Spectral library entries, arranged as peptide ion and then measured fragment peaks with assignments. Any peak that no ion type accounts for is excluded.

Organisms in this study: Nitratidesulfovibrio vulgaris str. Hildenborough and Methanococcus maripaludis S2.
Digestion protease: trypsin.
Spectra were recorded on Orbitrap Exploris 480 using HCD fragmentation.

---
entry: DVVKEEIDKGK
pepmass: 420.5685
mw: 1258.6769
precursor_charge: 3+
peaks:
  - {x: 102.0555, intensity: 2, annotation: "immonium E"}
  - {x: 129.1027, intensity: 60, annotation: "y1-H2O"}
  - {x: 130.0868, intensity: 5, annotation: "y1-NH3"}
  - {x: 147.1137, intensity: 7, annotation: "y1"}
  - {x: 187.1085, intensity: 100, annotation: "a2"}
  - {x: 204.1353, intensity: 10, annotation: "y2"}
  - {x: 215.1035, intensity: 16, annotation: "b2"}
  - {x: 228.1719, intensity: 9, annotation: "int VK"}
  - {x: 244.1307, intensity: 4, annotation: "int DK"}
  - {x: 280.6758, intensity: 2, annotation: "y5++"}
  - {x: 314.2188, intensity: 2, annotation: "y3-H2O"}
  - {x: 332.2302, intensity: 12, annotation: "y3"}
  - {x: 357.2164, intensity: 5, annotation: "int VKE"}
  - {x: 382.2240, intensity: 4, annotation: "y10+++"}
  - {x: 387.1887, intensity: 2, annotation: "int KEE"}
  - {x: 400.7117, intensity: 3, annotation: "y7-H2O++"}
  - {x: 414.5616, intensity: 2, annotation: "prec-H2O+++"}
  - {x: 414.8972, intensity: 2, annotation: "prec-H2O+++ 13C"}
  - {x: 429.2481, intensity: 2, annotation: "y4-H2O"}
  - {x: 447.2573, intensity: 19, annotation: "y4"}
  - {x: 464.7589, intensity: 7, annotation: "y8-H2O++"}
  - {x: 465.2552, intensity: 11, annotation: "y8-NH3++"}
  - {x: 473.7661, intensity: 33, annotation: "y8++"}
  - {x: 486.2595, intensity: 3, annotation: "int VKEE"}
  - {x: 514.2939, intensity: 10, annotation: "y9-H2O++"}
  - {x: 523.3000, intensity: 53, annotation: "y9++"}
  - {x: 560.3419, intensity: 8, annotation: "y5"}
  - {x: 571.3160, intensity: 3, annotation: "b5"}
  - {x: 671.3817, intensity: 3, annotation: "y6-H2O"}
  - {x: 689.3851, intensity: 11, annotation: "y6"}
  - {x: 700.3536, intensity: 7, annotation: "b6"}
  - {x: 800.4170, intensity: 9, annotation: "y7-H2O"}
  - {x: 818.4296, intensity: 39, annotation: "y7"}
  - {x: 946.5233, intensity: 3, annotation: "y8"}
Estimated confidence: 0.99

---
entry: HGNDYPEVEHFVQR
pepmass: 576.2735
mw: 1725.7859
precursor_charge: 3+
peaks:
  - {x: 110.0717, intensity: 100, annotation: "immonium H"}
  - {x: 136.0762, intensity: 14, annotation: "immonium Y"}
  - {x: 175.1196, intensity: 24, annotation: "y1"}
  - {x: 195.0882, intensity: 22, annotation: "b2"}
  - {x: 287.1006, intensity: 10, annotation: "int GND"}
  - {x: 343.6912, intensity: 32, annotation: "y5++"}
  - {x: 402.2458, intensity: 18, annotation: "y3"}
  - {x: 424.1584, intensity: 26, annotation: "b4"}
  - {x: 522.2722, intensity: 12, annotation: "y8++"}
  - {x: 549.3174, intensity: 48, annotation: "y4"}
  - {x: 559.2308, intensity: 8, annotation: "a5"}
  - {x: 570.2692, intensity: 8, annotation: "prec-H2O+++"}
  - {x: 570.7952, intensity: 28, annotation: "y9++"}
  - {x: 587.2237, intensity: 52, annotation: "b5"}
  - {x: 589.7476, intensity: 12, annotation: "b10++"}
  - {x: 652.3279, intensity: 13, annotation: "y10++"}
  - {x: 686.3741, intensity: 46, annotation: "y5"}
  - {x: 813.3201, intensity: 31, annotation: "b7"}
  - {x: 815.4194, intensity: 34, annotation: "y6"}
  - {x: 912.3881, intensity: 12, annotation: "b8"}
  - {x: 914.4827, intensity: 21, annotation: "y7"}
  - {x: 1041.4296, intensity: 18, annotation: "b9"}
  - {x: 1043.5355, intensity: 8, annotation: "y8"}
  - {x: 1140.5851, intensity: 29, annotation: "y9"}
Estimated confidence: 0.99

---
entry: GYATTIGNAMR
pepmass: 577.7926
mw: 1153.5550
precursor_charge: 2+
peaks:
  - {x: 136.0760, intensity: 27, annotation: "immonium Y"}
  - {x: 145.0981, intensity: 4, annotation: "int AT-CO"}
  - {x: 173.0936, intensity: 8, annotation: "int AT"}
  - {x: 175.1206, intensity: 15, annotation: "y1"}
  - {x: 185.0942, intensity: 7, annotation: "int TT-H2O"}
  - {x: 193.0979, intensity: 79, annotation: "a2"}
  - {x: 203.1035, intensity: 4, annotation: "int TT"}
  - {x: 221.0928, intensity: 59, annotation: "b2"}
  - {x: 292.1303, intensity: 21, annotation: "b3"}
  - {x: 306.1617, intensity: 4, annotation: "y2"}
  - {x: 375.1697, intensity: 7, annotation: "b4-H2O"}
  - {x: 386.2082, intensity: 4, annotation: "int TIGN"}
  - {x: 393.1792, intensity: 7, annotation: "b4"}
  - {x: 458.7399, intensity: 13, annotation: "y9-H2O++"}
  - {x: 476.2167, intensity: 9, annotation: "b5-H2O"}
  - {x: 491.2403, intensity: 13, annotation: "y4"}
  - {x: 548.2631, intensity: 100, annotation: "y5"}
  - {x: 568.7846, intensity: 8, annotation: "prec-H2O++"}
  - {x: 661.3474, intensity: 69, annotation: "y6"}
  - {x: 762.3948, intensity: 72, annotation: "y7"}
  - {x: 845.4368, intensity: 4, annotation: "y8-H2O"}
  - {x: 863.4446, intensity: 69, annotation: "y8"}
  - {x: 916.4742, intensity: 12, annotation: "y9-H2O"}
  - {x: 934.4830, intensity: 52, annotation: "y9"}
Estimated confidence: 0.90

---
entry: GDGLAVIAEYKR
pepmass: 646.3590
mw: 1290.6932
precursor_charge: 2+
peaks:
  - {x: 136.0762, intensity: 34, annotation: "immonium Y"}
  - {x: 143.1184, intensity: 9, annotation: "int GL-CO"}
  - {x: 171.1136, intensity: 8, annotation: "int GL"}
  - {x: 173.0561, intensity: 5, annotation: "b2"}
  - {x: 175.1197, intensity: 18, annotation: "y1"}
  - {x: 230.0787, intensity: 21, annotation: "b3"}
  - {x: 242.1514, intensity: 8, annotation: "int GLA"}
  - {x: 286.1414, intensity: 3, annotation: "int DGL"}
  - {x: 315.1677, intensity: 22, annotation: "a4"}
  - {x: 325.1529, intensity: 4, annotation: "b4-H2O"}
  - {x: 343.1629, intensity: 12, annotation: "b4"}
  - {x: 386.2050, intensity: 20, annotation: "a5"}
  - {x: 390.2265, intensity: 5, annotation: "y6++"}
  - {x: 396.1894, intensity: 10, annotation: "b5-H2O"}
  - {x: 414.1992, intensity: 20, annotation: "b5"}
  - {x: 439.7600, intensity: 6, annotation: "y7++"}
  - {x: 466.2791, intensity: 10, annotation: "y3"}
  - {x: 475.2797, intensity: 15, annotation: "y8++"}
  - {x: 485.2738, intensity: 11, annotation: "a6"}
  - {x: 495.2582, intensity: 6, annotation: "b6-H2O"}
  - {x: 513.2688, intensity: 11, annotation: "b6"}
  - {x: 531.8207, intensity: 3, annotation: "y9++"}
  - {x: 560.3326, intensity: 9, annotation: "y10++"}
  - {x: 595.3227, intensity: 15, annotation: "y4"}
  - {x: 637.3477, intensity: 4, annotation: "prec-H2O++"}
  - {x: 666.3597, intensity: 61, annotation: "y5"}
  - {x: 779.4447, intensity: 100, annotation: "y6"}
  - {x: 861.4866, intensity: 5, annotation: "y7-NH3"}
  - {x: 878.5139, intensity: 71, annotation: "y7"}
  - {x: 932.5195, intensity: 3, annotation: "y8-NH3"}
  - {x: 949.5510, intensity: 83, annotation: "y8"}
Estimated confidence: 0.99

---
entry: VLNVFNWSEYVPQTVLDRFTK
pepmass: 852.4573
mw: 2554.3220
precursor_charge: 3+
peaks:
  - {x: 120.0814, intensity: 14, annotation: "immonium F"}
  - {x: 129.1030, intensity: 16, annotation: "y1-H2O"}
  - {x: 136.0763, intensity: 14, annotation: "immonium Y"}
  - {x: 159.0917, intensity: 6, annotation: "immonium W"}
  - {x: 185.1659, intensity: 34, annotation: "a2"}
  - {x: 186.1242, intensity: 19, annotation: "int NV-CO"}
  - {x: 213.1609, intensity: 24, annotation: "b2"}
  - {x: 214.1194, intensity: 11, annotation: "int NV"}
  - {x: 226.1191, intensity: 5, annotation: "int PQ"}
  - {x: 228.1359, intensity: 9, annotation: "int LN"}
  - {x: 262.1198, intensity: 5, annotation: "int FN"}
  - {x: 273.1365, intensity: 3, annotation: "int NW-CO"}
  - {x: 301.1300, intensity: 4, annotation: "int NW"}
  - {x: 327.2048, intensity: 50, annotation: "b3"}
  - {x: 361.1873, intensity: 7, annotation: "int NVF"}
  - {x: 380.1465, intensity: 10, annotation: "int SEY"}
  - {x: 398.2785, intensity: 10, annotation: "a4"}
  - {x: 426.2766, intensity: 9, annotation: "b4"}
  - {x: 448.1985, intensity: 3, annotation: "int FNW"}
  - {x: 479.2162, intensity: 3, annotation: "int SEYV"}
  - {x: 551.3344, intensity: 9, annotation: "y4"}
  - {x: 593.8344, intensity: 4, annotation: "y10-H2O++"}
  - {x: 602.8409, intensity: 33, annotation: "y10++"}
  - {x: 652.3709, intensity: 4, annotation: "y11++"}
  - {x: 666.3560, intensity: 4, annotation: "y5"}
  - {x: 779.4423, intensity: 8, annotation: "y6"}
  - {x: 798.4241, intensity: 6, annotation: "y13++"}
  - {x: 841.9476, intensity: 13, annotation: "y14++"}
  - {x: 878.5278, intensity: 6, annotation: "y7"}
  - {x: 934.9856, intensity: 12, annotation: "y15++"}
  - {x: 979.5618, intensity: 11, annotation: "y8"}
  - {x: 983.4960, intensity: 4, annotation: "y16-NH3++"}
  - {x: 992.0093, intensity: 16, annotation: "y16++"}
  - {x: 1057.0304, intensity: 4, annotation: "y17-NH3++"}
  - {x: 1065.5488, intensity: 28, annotation: "y17++"}
  - {x: 1089.5558, intensity: 4, annotation: "b9"}
  - {x: 1107.6049, intensity: 4, annotation: "y9"}
  - {x: 1115.0713, intensity: 6, annotation: "y18++"}
  - {x: 1163.5793, intensity: 3, annotation: "y19-NH3++"}
  - {x: 1172.1014, intensity: 12, annotation: "y19++"}
  - {x: 1186.6556, intensity: 6, annotation: "y10-H2O"}
  - {x: 1204.6750, intensity: 100, annotation: "y10"}
  - {x: 1303.7413, intensity: 9, annotation: "y11"}
  - {x: 1466.8071, intensity: 6, annotation: "y12"}
  - {x: 1595.8335, intensity: 4, annotation: "y13"}
  - {x: 1682.8940, intensity: 4, annotation: "y14"}
Estimated confidence: 0.99

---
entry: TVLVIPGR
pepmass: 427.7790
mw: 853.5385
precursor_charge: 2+
peaks:
  - {x: 112.0876, intensity: 1, annotation: "immonium R-NH3"}
  - {x: 173.1292, intensity: 77, annotation: "a2"}
  - {x: 175.1198, intensity: 7, annotation: "y1"}
  - {x: 183.1132, intensity: 2, annotation: "b2-H2O"}
  - {x: 185.1657, intensity: 10, annotation: "int VL-CO"}
  - {x: 201.1242, intensity: 38, annotation: "b2"}
  - {x: 213.1604, intensity: 10, annotation: "int VL"}
  - {x: 221.6436, intensity: 2, annotation: "y4++"}
  - {x: 296.1989, intensity: 2, annotation: "b3-H2O"}
  - {x: 310.2133, intensity: 2, annotation: "int VIP"}
  - {x: 312.1690, intensity: 9, annotation: "y3-NH3"}
  - {x: 314.2092, intensity: 11, annotation: "b3"}
  - {x: 326.2442, intensity: 1, annotation: "int LVI"}
  - {x: 329.1956, intensity: 25, annotation: "y3"}
  - {x: 385.2806, intensity: 1, annotation: "a4"}
  - {x: 413.2773, intensity: 2, annotation: "b4"}
  - {x: 442.2793, intensity: 37, annotation: "y4"}
  - {x: 541.3478, intensity: 44, annotation: "y5"}
  - {x: 654.4326, intensity: 100, annotation: "y6"}
Estimated confidence: 0.99